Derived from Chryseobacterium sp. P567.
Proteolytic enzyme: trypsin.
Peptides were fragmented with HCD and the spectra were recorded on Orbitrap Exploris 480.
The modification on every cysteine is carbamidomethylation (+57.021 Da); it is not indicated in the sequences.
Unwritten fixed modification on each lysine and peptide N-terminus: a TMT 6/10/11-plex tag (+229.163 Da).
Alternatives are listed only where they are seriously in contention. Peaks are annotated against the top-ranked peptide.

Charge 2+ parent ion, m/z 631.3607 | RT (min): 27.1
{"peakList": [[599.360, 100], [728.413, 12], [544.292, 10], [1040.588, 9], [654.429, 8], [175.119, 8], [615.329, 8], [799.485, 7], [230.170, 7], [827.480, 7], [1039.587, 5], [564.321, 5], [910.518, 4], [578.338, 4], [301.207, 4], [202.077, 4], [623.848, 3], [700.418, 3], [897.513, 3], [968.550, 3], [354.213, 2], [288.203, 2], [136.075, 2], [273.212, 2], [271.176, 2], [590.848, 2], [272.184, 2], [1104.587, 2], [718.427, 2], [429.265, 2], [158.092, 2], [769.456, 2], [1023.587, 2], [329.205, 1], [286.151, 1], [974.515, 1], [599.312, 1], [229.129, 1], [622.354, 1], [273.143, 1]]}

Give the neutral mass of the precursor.
By the relation M = (m/z − 1.00728) × 2, M is 1260.707 Da.

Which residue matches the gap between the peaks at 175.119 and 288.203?
The spacing comes out at 113.084. That corresponds to leucine or isoleucine (L/I), residue mass 113.084.

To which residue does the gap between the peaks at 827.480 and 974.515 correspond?
The difference is 147.035, which corresponds to methionine (M) with oxidation, residue mass 147.035.

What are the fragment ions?
y1	175.119
y2	288.203
y6	718.427
b1	301.207
b2	429.265
b3	544.292
b4	615.329
b5	728.413
b6	827.480
b7	974.515
y1-NH3	158.092
y2-NH3	271.176
y6-CH4SO	654.429
y7-CH4SO	769.456
y8-CH4SO	897.513
b7-CH4SO	910.518
a1	273.212
a5	700.418
a6	799.485
precursor-CH4SO^2+	599.360
precursor-H2O^2+	622.354
whole tag	230.170

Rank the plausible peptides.
1) AQDAIVM[Oxidation]LR 0.99

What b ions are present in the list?
b1, b2, b3, b4, b5, b6 and b7.

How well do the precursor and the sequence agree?
The calculated m/z is 631.3604, so the error is +0.4 ppm.

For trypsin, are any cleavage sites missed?
Missed sites: 0.

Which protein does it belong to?
ATP synthase gamma chain (atpG, A0A0N1KRZ4, Chryseobacterium indologenes), residues 35 to 43 (other genes whose proteins hold it: 1).